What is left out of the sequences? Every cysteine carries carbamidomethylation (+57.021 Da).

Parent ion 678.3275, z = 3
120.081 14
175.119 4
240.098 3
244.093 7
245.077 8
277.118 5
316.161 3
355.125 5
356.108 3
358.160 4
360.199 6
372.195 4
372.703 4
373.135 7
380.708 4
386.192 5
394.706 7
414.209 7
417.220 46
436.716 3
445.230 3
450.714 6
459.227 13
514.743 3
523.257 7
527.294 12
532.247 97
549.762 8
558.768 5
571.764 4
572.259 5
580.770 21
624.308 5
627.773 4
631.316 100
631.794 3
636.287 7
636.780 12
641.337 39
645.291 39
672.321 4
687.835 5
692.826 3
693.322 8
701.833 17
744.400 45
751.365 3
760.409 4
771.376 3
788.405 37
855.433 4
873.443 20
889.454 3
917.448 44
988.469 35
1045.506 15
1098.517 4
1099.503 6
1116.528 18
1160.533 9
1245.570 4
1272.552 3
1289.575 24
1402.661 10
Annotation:
175.119,y1
360.199,y3
417.220,y4
532.247,y5
631.316,y6
316.161,y6++
744.400,y7
372.703,y7++
873.443,y8
988.469,y9
1116.528,y10
558.768,y10++
1245.570,y11
414.209,b4
527.294,b5
641.337,b6
788.405,b7
394.706,b7++
917.448,b8
459.227,b8++
1045.506,b9
523.257,b9++
1160.533,b10
580.770,b10++
1289.575,b11
645.291,b11++
1402.661,b12
701.833,b12++
751.365,b13++
855.433,y8-H2O
1098.517,y10-H2O
1099.503,y10-NH3
549.762,y10-H2O++
624.308,b6-NH3
771.376,b7-NH3
386.192,b7-NH3++
450.714,b8-NH3++
514.743,b9-NH3++
571.764,b10-H2O++
572.259,b10-NH3++
1272.552,b11-NH3
636.287,b11-H2O++
636.780,b11-NH3++
692.826,b12-H2O++
693.322,b12-NH3++
760.409,a7
889.454,a8
672.321,parent-H2O+++
244.093,internal QD
245.077,internal DE
277.118,internal FE
355.125,internal EQD-H2O
358.160,internal DEL
373.135,internal EQD
120.081,immonium F
Peptide: ARGELNFEQDELVDGGQR
P(correct): 0.99
Modifications: none; Molecular formula: C84H133N27O32; Monoisotopic mass: 2031.9610 Da; Precursor mass error: -0.2 ppm; Bond coverage: 13 of 17; Observed mass: 2031.961 Da

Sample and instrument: Sample details: run type: standard. For these spectra the fragmentation method was HCD. Sample: chemically synthesised peptides.